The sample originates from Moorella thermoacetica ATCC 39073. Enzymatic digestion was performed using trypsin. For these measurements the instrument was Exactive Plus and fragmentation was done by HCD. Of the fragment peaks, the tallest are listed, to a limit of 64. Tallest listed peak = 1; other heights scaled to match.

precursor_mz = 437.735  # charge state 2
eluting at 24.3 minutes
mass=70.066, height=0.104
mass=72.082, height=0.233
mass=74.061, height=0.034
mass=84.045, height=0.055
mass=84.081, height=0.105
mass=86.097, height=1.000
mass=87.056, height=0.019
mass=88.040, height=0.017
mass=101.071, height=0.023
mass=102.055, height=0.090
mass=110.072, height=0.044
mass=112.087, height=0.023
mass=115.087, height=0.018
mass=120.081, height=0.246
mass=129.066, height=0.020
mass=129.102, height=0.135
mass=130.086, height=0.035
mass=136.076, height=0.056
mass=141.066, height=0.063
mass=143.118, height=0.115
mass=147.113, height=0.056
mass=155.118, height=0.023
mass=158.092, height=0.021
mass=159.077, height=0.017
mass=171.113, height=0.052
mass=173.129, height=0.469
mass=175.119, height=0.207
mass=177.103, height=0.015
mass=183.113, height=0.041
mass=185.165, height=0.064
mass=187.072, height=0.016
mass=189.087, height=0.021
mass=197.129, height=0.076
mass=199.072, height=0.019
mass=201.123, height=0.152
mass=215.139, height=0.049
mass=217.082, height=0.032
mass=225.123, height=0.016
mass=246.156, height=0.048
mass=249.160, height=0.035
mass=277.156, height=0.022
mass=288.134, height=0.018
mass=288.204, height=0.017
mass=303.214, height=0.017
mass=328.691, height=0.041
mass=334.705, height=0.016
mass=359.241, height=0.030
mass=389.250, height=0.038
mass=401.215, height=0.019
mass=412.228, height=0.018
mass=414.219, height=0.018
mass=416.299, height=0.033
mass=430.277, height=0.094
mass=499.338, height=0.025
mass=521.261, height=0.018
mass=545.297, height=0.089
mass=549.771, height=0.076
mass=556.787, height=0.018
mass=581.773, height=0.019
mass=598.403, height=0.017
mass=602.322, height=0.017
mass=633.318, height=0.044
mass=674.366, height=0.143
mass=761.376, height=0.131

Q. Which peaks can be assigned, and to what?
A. 84.045 is imm E-H2O | 86.097 is imm L/I | 88.040 is imm D | 102.055 is imm E | 112.087 is imm R-NH3 | 158.092 is y1-NH3 | 159.077 is internal DA-CO | 173.129 is a2 | 175.119 is y1 | 183.113 is b2-H2O | 187.072 is internal DA | 189.087 is internal SE-CO | 199.072 is internal SE-H2O | 201.123 is b2 | 217.082 is internal SE | 246.156 is y2 | 359.241 is y3 | 430.277 is y4 | 761.376 is y7

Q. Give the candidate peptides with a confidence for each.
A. LSEDAIAR
Est. probability: 99%

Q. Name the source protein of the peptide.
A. FAD dependent oxidoreductase (Moth_1949, Q2RH42), residues 586 to 593 (not unique: other genes encoding it, 3).